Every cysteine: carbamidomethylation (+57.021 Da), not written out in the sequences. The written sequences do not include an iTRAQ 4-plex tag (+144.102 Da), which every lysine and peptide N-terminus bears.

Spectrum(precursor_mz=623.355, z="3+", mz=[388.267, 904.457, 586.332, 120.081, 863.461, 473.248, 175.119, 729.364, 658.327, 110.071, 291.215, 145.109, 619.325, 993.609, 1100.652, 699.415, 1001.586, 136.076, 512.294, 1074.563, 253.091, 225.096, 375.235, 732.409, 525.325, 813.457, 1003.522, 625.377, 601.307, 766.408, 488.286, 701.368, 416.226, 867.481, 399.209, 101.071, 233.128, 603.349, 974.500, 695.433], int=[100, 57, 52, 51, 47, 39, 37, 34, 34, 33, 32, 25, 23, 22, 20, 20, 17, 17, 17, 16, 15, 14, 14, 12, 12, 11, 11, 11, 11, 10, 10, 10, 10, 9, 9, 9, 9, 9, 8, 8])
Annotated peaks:
y1 +K	291.215
y2 +P	388.267
y3 +H	525.325
y5 +AV	695.433
y11^2	625.377
b3 +IET	488.286
b4 +M	619.325
b5 +L	732.409
b7 +GD	904.457
b8 +V	1003.522
b9 +A	1074.563
H immonium	110.071
intact tag	145.109
Top hit: IETMLGDVAVAVHPK 0.99
Modifications: only the fixed ones
Molecular formula: C78[13C]6H142N20[15N]2O23S
Calculated mass: 1867.0481 Da
Residues the ladder does not order: I1-T3, G6-D7, A11-V12

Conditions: Sample from Mus musculus. Sample details: material: sperm; itraq mix: Cmtm4 knockout and wild type. Cleavage enzyme: trypsin. The instrument in this experiment was Q Exactive.